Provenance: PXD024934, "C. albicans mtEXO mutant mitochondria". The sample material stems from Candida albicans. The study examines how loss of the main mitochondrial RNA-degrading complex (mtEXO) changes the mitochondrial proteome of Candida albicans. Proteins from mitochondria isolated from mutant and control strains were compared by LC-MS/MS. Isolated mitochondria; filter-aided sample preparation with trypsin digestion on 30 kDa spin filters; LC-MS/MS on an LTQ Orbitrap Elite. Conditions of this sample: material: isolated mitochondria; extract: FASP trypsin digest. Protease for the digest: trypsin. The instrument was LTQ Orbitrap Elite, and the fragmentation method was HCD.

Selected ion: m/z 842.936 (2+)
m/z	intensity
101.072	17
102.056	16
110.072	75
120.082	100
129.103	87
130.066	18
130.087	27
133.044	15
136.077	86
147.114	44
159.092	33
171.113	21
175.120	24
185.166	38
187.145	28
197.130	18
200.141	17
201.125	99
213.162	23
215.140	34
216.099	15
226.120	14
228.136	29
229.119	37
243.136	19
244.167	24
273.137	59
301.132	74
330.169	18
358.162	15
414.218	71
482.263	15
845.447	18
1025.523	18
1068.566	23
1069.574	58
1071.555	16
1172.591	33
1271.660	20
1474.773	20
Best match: NWLVFGTGPHVC[Carbamidomethyl]LGK
Confidence in the match: probable, 90%
Modifications: carbamidomethylation on C12; Formula: C78H117N21O19S; Calculated monoisotopic mass: 1683.8555 Da; Bonds covered: 5 of 14; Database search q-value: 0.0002; From protein: C-22 sterol desaturase ERG5 (ERG5, G1UB11); Protein's organism: Candida albicans; Neutral mass: 1683.857 Da; Order taken from the database: N1-W2, G6-G14
Fragment annotation:
110.07 imm. H
120.08 imm. F
129.10 y1-H2O+
130.09 y1-NH3+
133.04 imm. C(cam)
147.11 y1+
159.09 imm. W
216.10 int. GTG
273.14 a2+
301.13 b2+
414.22 b3+
1025.52 y10+
1172.59 y11+
1271.66 y12+